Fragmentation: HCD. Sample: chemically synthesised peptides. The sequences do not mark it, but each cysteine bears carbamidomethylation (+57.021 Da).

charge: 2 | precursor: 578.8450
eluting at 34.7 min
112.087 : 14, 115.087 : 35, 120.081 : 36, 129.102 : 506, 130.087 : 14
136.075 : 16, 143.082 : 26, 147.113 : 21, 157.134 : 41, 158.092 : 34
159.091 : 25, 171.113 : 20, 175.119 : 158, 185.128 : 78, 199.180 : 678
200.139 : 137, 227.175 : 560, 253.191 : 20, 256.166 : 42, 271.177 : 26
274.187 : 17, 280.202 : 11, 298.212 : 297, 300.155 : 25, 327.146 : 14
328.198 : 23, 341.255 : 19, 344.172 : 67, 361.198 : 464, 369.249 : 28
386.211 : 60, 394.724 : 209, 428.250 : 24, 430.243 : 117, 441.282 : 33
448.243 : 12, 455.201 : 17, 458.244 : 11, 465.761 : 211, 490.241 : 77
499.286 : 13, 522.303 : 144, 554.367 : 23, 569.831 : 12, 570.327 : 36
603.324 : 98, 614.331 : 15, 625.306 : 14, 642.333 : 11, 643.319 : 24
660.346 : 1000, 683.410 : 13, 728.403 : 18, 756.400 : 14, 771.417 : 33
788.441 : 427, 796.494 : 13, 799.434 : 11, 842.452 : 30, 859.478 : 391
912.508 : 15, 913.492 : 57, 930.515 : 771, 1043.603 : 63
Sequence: LLAAKGLEWR (99%)
Monoisotopic mass: 1155.6764 Da; Share of listed intensity explained: 89%; Bonds covered: 9 of 9; Observed mass: 1155.675 Da
Interpreted peaks: y5 660.35 | y8 930.52 | a2 199.18 | b2 227.18 | y2 361.20 | y6 788.44 | y7 859.48 | b3 298.21 | y8^2 465.76 | y6^2 394.72 | y1 175.12 | y9^2 522.30 | int. AK 200.14 | y7^2 430.24 | y4 603.32 | int. LA 185.13 | y3 490.24 | y2-NH3 344.17 | y9 1043.60 | y6-NH3^2 386.21 | y8-NH3 913.49 | int. LAA 256.17 | int. LA-CO 157.13 | prec-NH3^2 570.33 | int. AA-CO 115.09 | y1-NH3 158.09 | y6-NH3 771.42 | y7-NH3 842.45 | b4 369.25 | int. AA 143.08 | int. AAK 271.18 | imm. W 159.09 | int. GLE 300.16 | y5-NH3 643.32 | int. KGLE 428.25 | b6 554.37 | int. AAKG 328.20 | int. GL 171.11 | a4 341.26 | y8-H2O 912.51 | imm. R-NH3 112.09 | b8 796.49 | b3-H2O 280.20 | y5-H2O 642.33